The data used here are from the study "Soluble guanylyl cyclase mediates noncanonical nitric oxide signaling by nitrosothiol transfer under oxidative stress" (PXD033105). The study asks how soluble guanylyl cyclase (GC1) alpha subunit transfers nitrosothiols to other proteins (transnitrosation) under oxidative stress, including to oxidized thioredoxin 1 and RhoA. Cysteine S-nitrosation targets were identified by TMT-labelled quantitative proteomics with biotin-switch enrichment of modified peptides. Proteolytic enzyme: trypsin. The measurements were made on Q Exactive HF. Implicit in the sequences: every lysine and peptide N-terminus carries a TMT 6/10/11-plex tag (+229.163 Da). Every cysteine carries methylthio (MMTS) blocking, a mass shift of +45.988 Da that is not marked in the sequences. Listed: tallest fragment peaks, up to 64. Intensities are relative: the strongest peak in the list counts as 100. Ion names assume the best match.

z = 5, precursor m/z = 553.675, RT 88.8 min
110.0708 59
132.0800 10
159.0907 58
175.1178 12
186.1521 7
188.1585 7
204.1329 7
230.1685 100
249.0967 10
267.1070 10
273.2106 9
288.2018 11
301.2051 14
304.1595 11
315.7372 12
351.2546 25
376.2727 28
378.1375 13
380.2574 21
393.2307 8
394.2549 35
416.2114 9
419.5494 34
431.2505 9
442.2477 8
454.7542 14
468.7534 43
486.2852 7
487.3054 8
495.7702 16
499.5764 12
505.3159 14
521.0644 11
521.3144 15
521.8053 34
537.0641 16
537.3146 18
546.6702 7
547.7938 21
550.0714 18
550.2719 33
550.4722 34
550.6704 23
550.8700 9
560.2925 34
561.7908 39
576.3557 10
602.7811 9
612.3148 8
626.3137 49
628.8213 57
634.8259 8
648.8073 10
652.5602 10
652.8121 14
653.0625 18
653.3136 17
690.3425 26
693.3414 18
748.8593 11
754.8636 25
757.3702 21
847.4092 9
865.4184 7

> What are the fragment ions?
mz,ion
376.2727,y1
505.3159,y2
576.3557,y3
431.2505,y5++
495.7702,y6++
560.2925,y7++
628.8213,y8++
419.5494,y8+++
693.3414,y9++
757.3702,y10++
301.2051,b1
394.2549,b3++
468.7534,b4++
561.7908,b5++
626.3137,b6++
690.3425,b7++
754.8636,b8++
487.3054,y2-H2O
748.8593,y10-NH3++
273.2106,a1
550.0714,prec-H2O^5
550.2719,prec-NH3^5
249.0967,internal EH-H2O
267.1070,internal EH
110.0708,immonium H
159.0907,immonium W
230.1685,intact tag
550.4722,prec-NH3^5 M+1
550.6704,prec-NH3^5 M+2
550.8700,prec-NH3^5 M+3

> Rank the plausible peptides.
AKECWEQEHEEREAEK (confident, 99%)